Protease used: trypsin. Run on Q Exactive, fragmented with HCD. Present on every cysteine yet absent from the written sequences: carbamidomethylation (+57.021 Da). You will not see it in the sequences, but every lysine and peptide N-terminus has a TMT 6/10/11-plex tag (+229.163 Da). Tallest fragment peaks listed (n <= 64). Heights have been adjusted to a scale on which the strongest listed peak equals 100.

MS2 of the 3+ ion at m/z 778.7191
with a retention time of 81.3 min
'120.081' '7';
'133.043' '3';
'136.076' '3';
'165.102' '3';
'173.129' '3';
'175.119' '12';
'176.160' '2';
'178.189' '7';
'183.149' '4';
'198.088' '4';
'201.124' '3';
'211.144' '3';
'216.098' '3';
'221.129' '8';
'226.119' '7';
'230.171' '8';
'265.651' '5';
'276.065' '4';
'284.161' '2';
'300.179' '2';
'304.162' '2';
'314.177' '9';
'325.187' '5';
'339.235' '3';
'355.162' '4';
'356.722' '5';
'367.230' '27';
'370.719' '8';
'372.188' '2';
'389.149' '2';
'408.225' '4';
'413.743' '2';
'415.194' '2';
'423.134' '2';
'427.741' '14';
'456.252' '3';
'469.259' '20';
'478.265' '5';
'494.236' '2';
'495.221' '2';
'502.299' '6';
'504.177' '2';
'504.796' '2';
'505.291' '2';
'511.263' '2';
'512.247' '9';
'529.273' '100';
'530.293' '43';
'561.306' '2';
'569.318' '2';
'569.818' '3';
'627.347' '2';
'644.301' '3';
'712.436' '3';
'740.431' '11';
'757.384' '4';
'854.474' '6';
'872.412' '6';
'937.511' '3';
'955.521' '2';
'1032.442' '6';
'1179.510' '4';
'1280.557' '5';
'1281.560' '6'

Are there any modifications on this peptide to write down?
No.

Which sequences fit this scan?
HYPLNTVTFCDLDPQER (99%)

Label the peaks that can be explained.
  529.273 y4+
  530.293 b2+
  367.230 b1+
  469.259 b6-H2O++
  427.741 b5++
  175.119 y1+
  740.431 b4+
  512.247 y4-NH3+
  314.177 b3++
  370.719 b4++
  230.171 intact tag
  226.119 internal PQ
  120.081 imm. F
  1281.560 y10+ iso1
  502.299 a2+
  854.474 b5+
  1032.442 y8+
  872.412 y7+
  325.187 internal PLN
  265.651 b2++
  1280.557 y10+
  478.265 b6++
  276.065 internal CD
  757.384 y6+
  183.149 internal PL-CO
  355.162 internal PQE
  198.088 internal NT-H2O
  1179.510 y9+
  644.301 y5+
  712.436 a4+
  136.076 imm. Y
  339.235 a1+
  133.043 imm. C(cam)
  211.144 internal PL
  937.511 b6-H2O+
  173.129 internal TV-CO
  216.098 internal NT
  569.818 b8-H2O++ iso1
  201.124 internal TV
  627.347 b3+
  569.318 b8-H2O++
  423.134 internal FCD
  511.263 y4-H2O+
  504.177 internal CDLD
  955.521 b6+
  304.162 y2+
  415.194 y3-NH3+
  389.149 internal CDL

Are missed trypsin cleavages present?
There are none.

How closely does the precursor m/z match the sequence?
We calculate m/z 778.7177, so the error is +1.8 ppm.